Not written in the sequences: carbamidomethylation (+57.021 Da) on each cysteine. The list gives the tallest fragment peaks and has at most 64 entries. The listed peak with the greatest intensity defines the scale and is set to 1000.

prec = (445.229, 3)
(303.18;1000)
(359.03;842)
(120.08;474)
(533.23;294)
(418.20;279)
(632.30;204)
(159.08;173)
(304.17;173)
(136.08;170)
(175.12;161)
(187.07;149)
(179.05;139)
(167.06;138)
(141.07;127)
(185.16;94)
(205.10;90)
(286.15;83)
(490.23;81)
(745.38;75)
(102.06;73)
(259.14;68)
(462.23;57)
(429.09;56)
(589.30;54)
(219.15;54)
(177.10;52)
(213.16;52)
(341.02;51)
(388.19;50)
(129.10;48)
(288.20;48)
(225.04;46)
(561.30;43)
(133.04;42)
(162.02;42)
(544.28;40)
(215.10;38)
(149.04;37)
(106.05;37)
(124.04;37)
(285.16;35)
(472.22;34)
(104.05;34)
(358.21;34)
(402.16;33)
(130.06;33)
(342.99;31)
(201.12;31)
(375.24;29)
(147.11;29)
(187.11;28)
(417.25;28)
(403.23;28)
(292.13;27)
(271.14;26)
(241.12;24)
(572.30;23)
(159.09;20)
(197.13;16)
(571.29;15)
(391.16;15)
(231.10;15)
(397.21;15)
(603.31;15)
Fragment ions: imm(E) at 102.06; imm(F) at 120.08; a2 at 159.08; y1 at 175.12; internal-GF-CO at 177.10; internal-VL-CO at 185.16; b2 at 187.07; internal-VD-CO at 187.11; internal-GF at 205.10; internal-VL at 213.16; internal-VD at 215.10; y2-H2O at 285.16; y2 at 303.18; internal-VGFV at 403.23; internal-GFVL at 417.25; y3 at 418.20; a5 at 462.23; b5-H2O at 472.22; b5 at 490.23; y4 at 533.23; a6 at 561.30; b6-H2O at 571.29; b6 at 589.30; y5 at 632.30; y6 at 745.38
Plausible peptides: {"GEVGFVLVDN[+0.9840]QR": 0.99}
PTMs: deamidation on N10
Bonds covered: 8 of 11
Protein: IgGFc-binding protein (FCGBP, Q9Y6R7)
Residues the ladder does not order: G1-E2, V3-F5

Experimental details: Sample species: Homo sapiens. The sample: material: colorectal tissue, microdissected cells (FFPE); clinical group: normal mucosa. Proteins were subjected to digestion with trypsin. The method of fragmentation was HCD.